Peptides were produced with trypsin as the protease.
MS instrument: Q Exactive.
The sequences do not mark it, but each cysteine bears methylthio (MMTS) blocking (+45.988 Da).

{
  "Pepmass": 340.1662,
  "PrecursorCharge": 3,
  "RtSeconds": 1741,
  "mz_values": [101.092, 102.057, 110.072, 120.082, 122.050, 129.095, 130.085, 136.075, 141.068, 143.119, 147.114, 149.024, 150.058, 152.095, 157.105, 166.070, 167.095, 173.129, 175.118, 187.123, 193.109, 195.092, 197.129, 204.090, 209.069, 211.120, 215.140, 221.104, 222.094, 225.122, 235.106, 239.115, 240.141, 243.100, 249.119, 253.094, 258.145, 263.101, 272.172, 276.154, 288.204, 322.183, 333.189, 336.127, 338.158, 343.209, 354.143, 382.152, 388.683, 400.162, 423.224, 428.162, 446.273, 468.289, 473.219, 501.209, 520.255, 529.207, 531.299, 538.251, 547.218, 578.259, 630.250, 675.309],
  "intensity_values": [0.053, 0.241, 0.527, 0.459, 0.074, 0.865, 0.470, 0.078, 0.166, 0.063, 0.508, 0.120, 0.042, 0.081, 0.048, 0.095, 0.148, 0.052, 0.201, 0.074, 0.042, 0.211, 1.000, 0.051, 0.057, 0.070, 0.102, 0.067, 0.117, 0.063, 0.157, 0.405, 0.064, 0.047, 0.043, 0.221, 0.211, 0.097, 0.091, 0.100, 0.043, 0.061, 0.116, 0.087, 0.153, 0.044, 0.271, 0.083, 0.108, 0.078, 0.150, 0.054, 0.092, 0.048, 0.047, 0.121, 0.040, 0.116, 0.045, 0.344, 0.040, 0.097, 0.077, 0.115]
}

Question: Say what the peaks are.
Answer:
immonium H	110.072
immonium F	120.082
y1-17	130.085
y1	147.114
a2	215.140
b2-18	225.122
y2-18	258.145
y2	276.154
y5(2+)	338.158
int(THD)	354.143
y6(2+)	388.683
int(HDF)	400.162
y3	423.224
int(THDF)	501.209
int(HDFE)	529.207
y4	538.251
b5-18	578.259
y5	675.309

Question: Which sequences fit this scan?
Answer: ELTHDFEK, probability 0.99

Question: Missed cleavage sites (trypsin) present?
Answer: No, none.

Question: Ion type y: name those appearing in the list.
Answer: y1, y2, y3, y4, y5 and y6.

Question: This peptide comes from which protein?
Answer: Annexin (KY290_022281, A0ABQ7V4Z9), residues 68 to 75 (not unique: other genes encoding it, 1).